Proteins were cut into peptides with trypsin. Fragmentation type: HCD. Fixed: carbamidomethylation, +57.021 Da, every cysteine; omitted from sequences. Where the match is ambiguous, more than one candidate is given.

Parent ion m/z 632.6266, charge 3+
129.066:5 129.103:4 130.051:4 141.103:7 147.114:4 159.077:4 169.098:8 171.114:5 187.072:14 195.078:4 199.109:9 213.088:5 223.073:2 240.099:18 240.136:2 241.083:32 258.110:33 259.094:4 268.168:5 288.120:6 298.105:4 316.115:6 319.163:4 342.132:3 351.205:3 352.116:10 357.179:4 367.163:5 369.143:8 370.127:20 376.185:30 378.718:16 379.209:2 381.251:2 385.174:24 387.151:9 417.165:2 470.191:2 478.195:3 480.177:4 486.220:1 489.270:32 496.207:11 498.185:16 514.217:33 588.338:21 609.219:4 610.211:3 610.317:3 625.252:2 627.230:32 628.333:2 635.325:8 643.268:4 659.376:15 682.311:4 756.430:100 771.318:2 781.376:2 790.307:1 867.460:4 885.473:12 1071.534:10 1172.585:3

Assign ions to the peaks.
| m/z | ion |
|---|---|
| 129.103 | y1-H2O |
| 141.103 | internal PA-CO |
| 147.114 | y1 |
| 159.077 | internal TG |
| 169.098 | internal PA |
| 171.114 | internal AV |
| 187.072 | internal GE |
| 199.109 | internal PT |
| 213.088 | a2 |
| 223.073 | b2-H2O |
| 240.099 | internal EQ-H2O |
| 241.083 | b2 |
| 258.110 | internal EQ |
| 259.094 | internal EE |
| 268.168 | internal PAV |
| 288.120 | internal TGE |
| 298.105 | internal GEE-H2O |
| 316.115 | internal GEE |
| 319.163 | y3 |
| 342.132 | a3 |
| 352.116 | b3-H2O |
| 369.143 | internal EEQ-H2O |
| 370.127 | b3 |
| 376.185 | y4 |
| 378.718 | y8^2+ |
| 381.251 | internal PAVL |
| 385.174 | internal EPTG |
| 387.151 | internal EEQ |
| 417.165 | internal TGEE |
| 470.191 | a4 |
| 480.177 | b4-H2O |
| 489.270 | y5 |
| 498.185 | b4 |
| 514.217 | internal PTGEE |
| 588.338 | y6 |
| 609.219 | b5-H2O |
| 627.230 | b5 |
| 635.325 | y13^2+ |
| 659.376 | y7 |
| 756.430 | y8 |
| 867.460 | y9-H2O |
| 885.473 | y9 |
| 1071.534 | y11 |
| 1172.585 | y12 |

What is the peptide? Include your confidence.
[-17.0265]-QEEQEPTGEEPAVLGGDK (confidence 0.99)

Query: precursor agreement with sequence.
theoretical_mz=632.6217; error=+7.8 ppm.